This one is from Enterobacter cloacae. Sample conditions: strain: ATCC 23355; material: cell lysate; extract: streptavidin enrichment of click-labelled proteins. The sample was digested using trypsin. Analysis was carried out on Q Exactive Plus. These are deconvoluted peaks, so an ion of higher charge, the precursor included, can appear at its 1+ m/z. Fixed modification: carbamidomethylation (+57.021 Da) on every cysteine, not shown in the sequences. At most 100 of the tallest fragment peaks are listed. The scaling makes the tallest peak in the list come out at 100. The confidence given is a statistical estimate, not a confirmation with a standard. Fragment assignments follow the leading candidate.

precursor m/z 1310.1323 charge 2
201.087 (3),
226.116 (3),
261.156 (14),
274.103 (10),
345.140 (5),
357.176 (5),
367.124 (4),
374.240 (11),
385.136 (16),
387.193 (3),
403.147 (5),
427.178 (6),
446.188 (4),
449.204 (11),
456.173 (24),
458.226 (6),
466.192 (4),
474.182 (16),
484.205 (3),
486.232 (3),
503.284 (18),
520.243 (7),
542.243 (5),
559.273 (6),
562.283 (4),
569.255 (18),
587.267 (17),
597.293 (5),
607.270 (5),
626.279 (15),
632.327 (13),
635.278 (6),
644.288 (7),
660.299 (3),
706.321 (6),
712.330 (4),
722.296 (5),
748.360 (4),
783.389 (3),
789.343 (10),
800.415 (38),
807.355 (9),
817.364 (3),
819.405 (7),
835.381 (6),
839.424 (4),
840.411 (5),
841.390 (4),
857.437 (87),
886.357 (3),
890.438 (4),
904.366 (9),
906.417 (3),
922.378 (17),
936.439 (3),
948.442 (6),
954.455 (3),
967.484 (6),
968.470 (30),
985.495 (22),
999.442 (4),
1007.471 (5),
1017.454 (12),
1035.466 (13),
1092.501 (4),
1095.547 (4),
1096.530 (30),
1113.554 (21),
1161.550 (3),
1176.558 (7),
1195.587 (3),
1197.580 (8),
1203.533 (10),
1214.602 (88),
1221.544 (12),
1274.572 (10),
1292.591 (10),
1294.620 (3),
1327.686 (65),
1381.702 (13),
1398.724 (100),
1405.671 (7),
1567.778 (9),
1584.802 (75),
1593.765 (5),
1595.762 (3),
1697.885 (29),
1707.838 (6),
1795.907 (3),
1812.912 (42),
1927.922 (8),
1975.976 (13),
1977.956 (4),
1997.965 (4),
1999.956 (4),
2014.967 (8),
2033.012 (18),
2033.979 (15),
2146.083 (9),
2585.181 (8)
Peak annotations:
y2+	261.16
y3+	374.24
y4+	503.28
y5+	632.33
y7+	800.42
y8+	857.44
y9+	985.50
y10+	1113.55
y11+	1214.60
y12+	1327.69
y13+	1398.72
y14+	1584.80
y15+	1697.89
y16+	1812.91
y17+	1975.98
y18+	2033.01
y19+	2146.08
b2+	201.09
b4+	403.15
b5+	474.18
b6+	587.27
b7+	644.29
b8+	807.36
b9+	922.38
b10+	1035.47
b11+	1221.54
b12+	1292.59
b13+	1405.67
y7-NH3+	783.39
y8-H2O+	839.42
y8-NH3+	840.41
y9-H2O+	967.48
y9-NH3+	968.47
y10-H2O+	1095.55
y10-NH3+	1096.53
y11-NH3+	1197.58
y13-NH3+	1381.70
y14-NH3+	1567.78
b4-H2O+	385.14
b5-H2O+	456.17
b6-H2O+	569.26
b7-H2O+	626.28
b8-H2O+	789.34
b9-H2O+	904.37
b10-H2O+	1017.45
b11-H2O+	1203.53
b12-H2O+	1274.57
a5+	446.19
a6+	559.27
a10+	1007.47
int. ASD	274.10
int. ASDA	345.14
int. ELN	357.18
int. LGYD	449.20
int. DLWA	486.23
Assignment: EASDALGYDLWALTQQGPAEELNK
Confidence: near certain, 99%
Runners-up: -
Mods: none; Share of listed intensity explained: 83%; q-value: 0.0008; Stretches of unproven order: E1-A2, S3-D4, P18-A19, N23-K24